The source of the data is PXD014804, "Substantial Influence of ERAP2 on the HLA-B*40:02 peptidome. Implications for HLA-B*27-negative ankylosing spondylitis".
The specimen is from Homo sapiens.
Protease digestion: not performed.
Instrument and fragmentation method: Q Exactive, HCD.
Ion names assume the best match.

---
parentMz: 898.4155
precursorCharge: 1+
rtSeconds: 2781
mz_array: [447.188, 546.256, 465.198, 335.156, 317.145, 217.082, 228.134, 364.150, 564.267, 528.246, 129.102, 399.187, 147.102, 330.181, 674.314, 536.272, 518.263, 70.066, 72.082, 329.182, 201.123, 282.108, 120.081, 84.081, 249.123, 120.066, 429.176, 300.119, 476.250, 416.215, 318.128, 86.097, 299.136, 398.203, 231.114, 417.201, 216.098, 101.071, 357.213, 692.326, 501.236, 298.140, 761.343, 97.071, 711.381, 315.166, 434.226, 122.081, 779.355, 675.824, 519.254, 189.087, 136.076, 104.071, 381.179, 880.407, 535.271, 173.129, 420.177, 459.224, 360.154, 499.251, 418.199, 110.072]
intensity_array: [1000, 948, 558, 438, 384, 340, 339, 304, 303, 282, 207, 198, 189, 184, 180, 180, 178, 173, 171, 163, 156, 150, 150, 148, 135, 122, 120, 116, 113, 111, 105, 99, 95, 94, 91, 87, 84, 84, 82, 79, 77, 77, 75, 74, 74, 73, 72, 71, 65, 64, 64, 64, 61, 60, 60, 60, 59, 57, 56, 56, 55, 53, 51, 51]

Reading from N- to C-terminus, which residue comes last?
T, that is, threonine.

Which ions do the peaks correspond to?
72.082 immonium V; 101.071 immonium Q; 120.066 y1; 120.081 immonium F; 173.129 internal TV-CO; 189.087 a2; 201.123 internal TV; 216.098 internal QS; 217.082 b2; 228.134 internal VQ; 231.114 internal FT-H2O; 249.123 internal FT; 315.166 internal VQS; 317.145 y3-H2O; 329.182 internal TVQ; 335.156 y3; 364.150 b3; 416.215 y4-H2O; 417.201 y4-NH3; 434.226 y4; 447.188 b4-H2O; 465.198 b4; 476.250 internal FTVQ; 535.271 y5; 536.272 a5; 546.256 b5-H2O; 564.267 b5; 674.314 b6-H2O; 692.326 b6; 761.343 b7-H2O; 779.355 b7; 880.407 prec-H2O

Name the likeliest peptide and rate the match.
SEFTVQST (99%)